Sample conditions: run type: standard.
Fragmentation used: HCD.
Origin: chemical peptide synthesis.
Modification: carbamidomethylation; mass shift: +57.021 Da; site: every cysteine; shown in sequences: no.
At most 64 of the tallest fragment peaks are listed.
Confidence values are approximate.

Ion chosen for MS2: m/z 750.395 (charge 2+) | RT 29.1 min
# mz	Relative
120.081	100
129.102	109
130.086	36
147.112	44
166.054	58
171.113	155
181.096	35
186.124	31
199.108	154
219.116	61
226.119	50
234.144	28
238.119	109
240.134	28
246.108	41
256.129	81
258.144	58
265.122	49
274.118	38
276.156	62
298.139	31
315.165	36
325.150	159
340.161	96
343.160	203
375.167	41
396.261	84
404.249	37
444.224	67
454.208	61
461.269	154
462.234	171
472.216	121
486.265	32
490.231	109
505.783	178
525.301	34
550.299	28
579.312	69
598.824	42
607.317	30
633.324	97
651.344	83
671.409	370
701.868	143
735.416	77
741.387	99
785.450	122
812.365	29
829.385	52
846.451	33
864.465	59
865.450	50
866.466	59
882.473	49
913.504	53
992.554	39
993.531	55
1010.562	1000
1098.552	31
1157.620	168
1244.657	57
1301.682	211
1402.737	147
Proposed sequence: PTGSFPQNPLGKEK
ID confidence: very high
PTMs: none; Elemental formula: C67H106N18O21; Monoisotopic mass: 1498.7780 Da; Neutral mass: 1498.775 Da; Order taken from the database: P9-L10
Fragment assignments: 1010.562 -> y9 | 671.409 -> y6 | 1301.682 -> y12 | 343.160 -> b4 | 505.783 -> y9(2+) | 462.234 -> a5 | 1157.620 -> y10 | 325.150 -> b4-18 | 171.113 -> a2 | 199.108 -> b2 | 461.269 -> y4 | 1402.737 -> y13 | 701.868 -> y13(2+) | 785.450 -> y7 | 472.216 -> b5-18 | 490.231 -> b5 | 238.119 -> b3-18 | 129.102 -> y1-18 | 120.081 -> immonium F | 741.387 -> precursor-18(2+) | 340.161 -> int. PQN | 396.261 -> int. PLGK | 651.344 -> y12(2+) | 256.129 -> b3 | 579.312 -> y10(2+) | 276.156 -> y2 | 258.144 -> y2-18 | 1244.657 -> y11 | 993.531 -> y9-17 | 913.504 -> y8 | 829.385 -> b8 | 226.119 -> int. PQ | 147.112 -> y1 | 246.108 -> int. TGS | 992.554 -> y9-18 | 404.249 -> y3 | 315.165 -> a4 | 130.086 -> y1-17 | 181.096 -> b2-18 | 525.301 -> int. PLGKE | 186.124 -> int. GK | 607.317 -> int. PQNPLG | 812.365 -> b8-17 | 550.299 -> int. PQNPL